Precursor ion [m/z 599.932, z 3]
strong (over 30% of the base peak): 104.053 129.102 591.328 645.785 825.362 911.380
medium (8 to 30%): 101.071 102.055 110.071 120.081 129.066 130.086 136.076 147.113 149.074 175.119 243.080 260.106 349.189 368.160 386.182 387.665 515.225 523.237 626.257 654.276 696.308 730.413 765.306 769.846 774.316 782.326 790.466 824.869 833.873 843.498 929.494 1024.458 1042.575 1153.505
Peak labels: 147.11 y(1), 349.19 y(3), 523.24 y(4), 654.28 y(5), 911.38 y(7), 1024.46 y(8), 1153.51 y(9), 645.79 y(10)(2+), 696.31 y(11)(2+), 769.85 y(12)(2+), 833.87 y(13)(2+), 260.11 b(2), 774.32 b(6), 387.67 b(6)(2+), 129.10 y(1)-H2O, 130.09 y(1)-NH3, 765.31 y(6)-NH3, 824.87 y(13)-H2O(2+), 825.36 y(13)-NH3(2+), 243.08 b(2)-NH3, 386.18 int. FTH, 515.23 int. FTHE, 101.07 imm Q, 102.06 imm E, 104.05 imm M, 110.07 imm H, 120.08 imm F
Call: MQFTHEIEQMC(+71.04)CVK, 0.90
Mods: propionamide on C11; Formula: C75H120N20O23S4; Calculated mass: 1796.7718 Da; Share of listed intensity explained: 74%; Bond coverage: 11 of 13; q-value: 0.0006; Protein: NIF system FeS cluster assembly NifU N-terminal domain-containing protein (Amuc_1902, B2UNK0); Observed mass: 1796.774 Da; Residues the ladder does not order: E8-Q9, C12-V13

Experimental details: The sample was sourced from Akkermansia muciniphila ATCC BAA-835. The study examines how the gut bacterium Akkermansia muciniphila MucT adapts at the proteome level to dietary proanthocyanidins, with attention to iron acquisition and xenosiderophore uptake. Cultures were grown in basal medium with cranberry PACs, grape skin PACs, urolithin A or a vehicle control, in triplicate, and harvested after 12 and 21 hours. Experimental condition: strain: MucT (ATCC BAA-835); material: cells; medium: basal medium; treatment: vehicle control; time: 12 h. Protein digestion was performed with trypsin. Which instrument and fragmentation? Orbitrap Exploris 480 and HCD.